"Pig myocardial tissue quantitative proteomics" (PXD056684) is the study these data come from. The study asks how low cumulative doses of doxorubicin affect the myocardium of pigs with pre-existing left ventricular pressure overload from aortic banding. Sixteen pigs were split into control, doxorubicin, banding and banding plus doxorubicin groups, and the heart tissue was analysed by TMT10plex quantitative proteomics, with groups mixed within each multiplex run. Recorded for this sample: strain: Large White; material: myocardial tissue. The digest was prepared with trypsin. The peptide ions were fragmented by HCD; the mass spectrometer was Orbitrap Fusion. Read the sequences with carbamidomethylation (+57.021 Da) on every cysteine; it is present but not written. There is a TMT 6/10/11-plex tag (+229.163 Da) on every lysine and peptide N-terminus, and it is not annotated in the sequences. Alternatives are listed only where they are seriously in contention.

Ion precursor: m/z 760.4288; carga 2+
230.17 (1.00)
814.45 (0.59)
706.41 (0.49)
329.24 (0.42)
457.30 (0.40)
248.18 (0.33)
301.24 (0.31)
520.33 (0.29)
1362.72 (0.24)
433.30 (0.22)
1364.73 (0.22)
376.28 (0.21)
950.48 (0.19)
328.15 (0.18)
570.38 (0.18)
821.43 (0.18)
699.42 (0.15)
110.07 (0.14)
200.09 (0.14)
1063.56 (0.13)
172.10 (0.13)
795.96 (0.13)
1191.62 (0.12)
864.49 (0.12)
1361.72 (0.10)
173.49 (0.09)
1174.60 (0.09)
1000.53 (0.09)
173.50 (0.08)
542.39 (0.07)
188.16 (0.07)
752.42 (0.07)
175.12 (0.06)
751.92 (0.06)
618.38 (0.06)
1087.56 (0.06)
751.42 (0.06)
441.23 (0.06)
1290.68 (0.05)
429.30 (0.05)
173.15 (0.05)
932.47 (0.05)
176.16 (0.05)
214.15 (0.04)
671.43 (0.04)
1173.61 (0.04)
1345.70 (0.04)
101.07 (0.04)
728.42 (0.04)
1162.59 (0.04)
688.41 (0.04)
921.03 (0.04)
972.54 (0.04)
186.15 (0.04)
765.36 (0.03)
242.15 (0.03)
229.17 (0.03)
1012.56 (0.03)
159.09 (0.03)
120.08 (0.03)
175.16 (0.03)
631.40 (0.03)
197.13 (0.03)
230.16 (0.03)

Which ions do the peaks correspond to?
{"intact tag": 230.17, "b(5)": 814.45, "y(4)": 706.41, "b(1)": 329.24, "b(2)": 457.30, "a(1)": 301.24, "y(3)": 520.33, "y(2)": 433.30, "y(1)": 376.28, "y(6)": 950.48, "b(3)": 570.38, "y(5)": 821.43, "b(4)": 699.42, "y(7)": 1063.56, "y(8)": 1191.62, "y(8)-NH3": 1174.60, "b(6)": 1000.53, "a(3)": 542.39, "prec-NH3++ M+1": 752.42, "prec-NH3++": 751.92, "b(7)": 1087.56, "prec-H2O++": 751.42, "a(2)": 429.30, "y(6)-H2O": 932.47, "int QL-CO": 214.15, "a(4)": 671.43, "y(8)-H2O": 1173.61, "imm(Q)": 101.07, "a(6)": 972.54, "int QL": 242.15, "imm(W)": 159.09}

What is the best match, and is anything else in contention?
VQLEDWSGK
Confidence in the match: almost certain, 99%

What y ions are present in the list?
y1, y2, y3, y4, y5, y6, y7 and y8.

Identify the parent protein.
Fibrinogen gamma chain (FGG, A0A8D1JIK3), residues 275 to 283; number of other genes with the same peptide: 1.

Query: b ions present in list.
b1, b2, b3, b4, b5, b6 and b7.

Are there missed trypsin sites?
No missed cleavages.